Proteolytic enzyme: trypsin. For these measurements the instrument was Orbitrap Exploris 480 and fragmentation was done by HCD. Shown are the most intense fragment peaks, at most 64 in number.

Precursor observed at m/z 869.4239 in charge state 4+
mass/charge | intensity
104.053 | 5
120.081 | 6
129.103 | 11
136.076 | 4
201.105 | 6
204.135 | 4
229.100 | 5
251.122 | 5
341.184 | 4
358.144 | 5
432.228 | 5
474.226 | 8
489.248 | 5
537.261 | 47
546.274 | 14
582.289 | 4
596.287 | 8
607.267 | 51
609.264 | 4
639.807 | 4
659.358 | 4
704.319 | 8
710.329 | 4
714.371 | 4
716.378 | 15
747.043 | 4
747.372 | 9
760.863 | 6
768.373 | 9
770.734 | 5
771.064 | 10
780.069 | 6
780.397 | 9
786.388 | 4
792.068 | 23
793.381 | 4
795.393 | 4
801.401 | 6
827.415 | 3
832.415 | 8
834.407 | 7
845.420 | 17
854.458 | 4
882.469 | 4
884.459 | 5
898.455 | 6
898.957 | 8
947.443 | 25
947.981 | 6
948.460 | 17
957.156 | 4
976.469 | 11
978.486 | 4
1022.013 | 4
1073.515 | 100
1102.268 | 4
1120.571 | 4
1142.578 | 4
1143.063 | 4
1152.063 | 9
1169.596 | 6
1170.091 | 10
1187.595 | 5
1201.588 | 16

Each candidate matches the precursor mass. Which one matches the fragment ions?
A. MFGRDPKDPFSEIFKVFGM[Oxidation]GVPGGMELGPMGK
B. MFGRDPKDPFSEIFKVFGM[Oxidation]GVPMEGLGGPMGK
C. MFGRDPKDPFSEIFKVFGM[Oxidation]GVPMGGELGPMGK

Option B. Matched b and y ions per candidate: 22 for A, 26 for B and 23 for C.

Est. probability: 0.99
Peaks accounted for: Imm-M at 104.053, Imm-F at 120.081, y1-H2O at 129.103, internal-PM-CO at 201.105, y2 at 204.135, internal-PM at 229.100, a2 at 251.122, internal-DPK at 341.184, internal-PME at 358.144, y4 at 432.228, b8^2+ at 474.226, y5 at 489.248, y11^2+ at 537.261, y6 at 546.274, b10^2+ at 596.287, b5 at 607.267, b11^2+ at 639.807, y7 at 659.358, b6 at 704.319, y8 at 716.378, b13^2+ at 760.863, b20^3+ at 768.373, b21^3+ at 801.401, y9-H2O at 827.415, b7 at 832.415, b14^2+ at 834.407, y9 at 845.420, b15^2+ at 898.455, b15^2+ 13C at 898.957, b8 at 947.443, b16^2+ at 947.981, y10 at 976.469, y11 at 1073.515, y22^2+ at 1142.578, b20-H2O^2+ at 1143.063, b20^2+ at 1152.063, b21^2+ at 1201.588